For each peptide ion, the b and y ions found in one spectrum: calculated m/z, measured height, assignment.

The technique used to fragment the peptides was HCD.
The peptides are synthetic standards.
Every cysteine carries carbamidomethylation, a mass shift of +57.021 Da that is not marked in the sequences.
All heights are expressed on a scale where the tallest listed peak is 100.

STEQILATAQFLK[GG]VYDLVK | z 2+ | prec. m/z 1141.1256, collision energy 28
147.113 14 y1
446.188 90 b4
474.292 22 y4
559.272 99 b5
637.356 29 y5
672.356 41 b6
736.424 44 y6
743.393 47 b7
844.441 23 b8
861.993 16 y14++
978.562 32 y7
1043.537 19 b10
1091.646 36 y8
1190.605 15 b11
1238.714 47 y9
1366.773 63 y10
1538.858 100 y12
1609.895 92 y13
1722.979 62 y14

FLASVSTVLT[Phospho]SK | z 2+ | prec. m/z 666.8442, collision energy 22
147.113 7 y1
234.145 5 y2
261.160 61 b2
332.197 25 b3
415.159 15 y3
419.229 9 b4
518.297 12 b5
528.243 41 y4
536.768 10 y10++
593.310 4 y11++
605.329 4 b6
627.311 4 y5
728.359 13 y6
815.391 57 y7
914.459 17 y8
1001.491 37 y9
1072.529 100 y10

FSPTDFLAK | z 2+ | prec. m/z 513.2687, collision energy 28
147.113 3 y1
218.150 2 y2
235.108 18 b2
396.219 100 y7++
439.735 6 y8++
478.302 2 y4
593.329 4 y5
694.377 8 y6
791.430 46 y7
878.462 5 y8

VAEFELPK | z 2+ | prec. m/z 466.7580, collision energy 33
147.113 12 y1
171.113 35 b2
244.166 100 y2
300.155 4 b3
357.250 19 y3
486.292 8 y4
633.361 23 y5
762.403 36 y6
833.440 42 y7

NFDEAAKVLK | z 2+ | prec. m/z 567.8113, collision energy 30
147.113 83 y1
260.197 81 y2
262.119 4 b2
359.265 27 y3
388.682 3 b7++
438.217 7 b8++
577.225 7 b5
648.262 17 b6
776.357 70 b7
875.426 100 b8
988.510 36 b9

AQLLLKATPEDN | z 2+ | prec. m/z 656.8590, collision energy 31
133.061 18 y1
200.103 100 b2
248.088 14 y2
313.187 60 b3
426.271 18 b4
474.183 61 y4
539.355 8 b5
575.231 8 y5
646.268 3 y6
738.487 11 b7
774.363 16 y7
839.535 26 b8
887.447 25 y8
1000.531 28 y9
1065.630 4 b10
1113.615 29 y10
1180.657 3 b11

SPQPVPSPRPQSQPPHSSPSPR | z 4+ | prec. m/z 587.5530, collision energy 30
185.092 15 b2
313.151 10 b3
456.257 2 y4
481.246 16 y9++
509.272 3 b5
543.289 3 y5
552.285 7 y15+++
581.296 4 y16+++
602.308 1 b17+++
613.647 99 y17+++
630.321 8 y6
631.318 2 b18+++
646.670 8 y18+++
679.020 52 y19+++
767.379 2 y7
827.924 3 y15++
864.432 4 y8
871.440 3 y16++
919.966 100 y17++
961.485 4 y9
969.501 2 y18++

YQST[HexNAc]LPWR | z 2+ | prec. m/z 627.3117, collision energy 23
175.119 3 y1
292.129 100 b2
379.161 9 b3
458.251 45 y3
571.335 8 y4
875.462 6 y5
962.494 73 y6

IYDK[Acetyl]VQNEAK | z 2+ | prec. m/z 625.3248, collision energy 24
147.113 6 y1
218.150 8 y2
277.155 25 b2
347.193 4 y3
392.182 8 b3
429.738 3 y7++
461.235 13 y4
487.251 10 y8++
562.287 12 b4
568.783 39 y9++
589.294 29 y5
661.356 10 b5
688.362 30 y6
789.414 4 b6
858.468 18 y7
903.457 1 b7
973.495 100 y8
1032.500 4 b8
1103.537 2 b9
1136.558 23 y9

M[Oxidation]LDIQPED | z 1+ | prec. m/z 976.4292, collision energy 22
261.127 7 b2
360.140 14 y3
376.154 9 b3
488.199 17 y4
489.238 19 b4
601.283 2 y5
617.296 100 b5
714.349 2 b6
716.310 6 y6
843.392 7 b7